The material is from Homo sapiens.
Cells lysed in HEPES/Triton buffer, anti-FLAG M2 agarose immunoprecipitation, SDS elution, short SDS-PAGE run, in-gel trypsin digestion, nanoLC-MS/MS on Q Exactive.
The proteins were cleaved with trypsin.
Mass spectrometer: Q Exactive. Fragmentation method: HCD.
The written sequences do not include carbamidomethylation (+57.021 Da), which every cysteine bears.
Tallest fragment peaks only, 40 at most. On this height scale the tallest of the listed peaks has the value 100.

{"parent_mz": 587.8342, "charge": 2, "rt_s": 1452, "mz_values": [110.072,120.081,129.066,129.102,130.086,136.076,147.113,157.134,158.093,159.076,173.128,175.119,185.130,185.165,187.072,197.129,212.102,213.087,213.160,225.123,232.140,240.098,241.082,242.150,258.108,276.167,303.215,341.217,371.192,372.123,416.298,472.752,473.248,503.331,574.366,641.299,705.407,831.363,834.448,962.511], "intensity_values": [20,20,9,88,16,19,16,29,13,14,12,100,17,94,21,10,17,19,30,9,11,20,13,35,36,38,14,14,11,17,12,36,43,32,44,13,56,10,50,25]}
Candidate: VLQEMASLKR
Posterior probability: 99%
Mods: none
Chemical formula: C50H91N15O15S
Precursor mass error: -0.1 ppm
Protein match: Putative ATP-dependent RNA helicase DHX57 (DHX57, Q6P158)
Position in protein: 1155-1164
Order taken from the database: V1-L2
Assigned peaks:
| m/z | ion |
|---|---|
| 175.119 | y1 |
| 303.215 | y2 |
| 416.298 | y3 |
| 503.331 | y4 |
| 574.366 | y5 |
| 705.407 | y6 |
| 834.448 | y7 |
| 962.511 | y8 |
| 213.160 | b2 |
| 341.217 | b3 |
| 158.093 | y1-NH3 |
| 472.752 | y8-H2O^2+ |
| 473.248 | y8-NH3^2+ |
| 185.165 | a2 |
| 159.076 | int AS |
| 240.098 | int QE-H2O |
| 242.150 | int LQ |
| 258.108 | int QE |
| 371.192 | int LQE |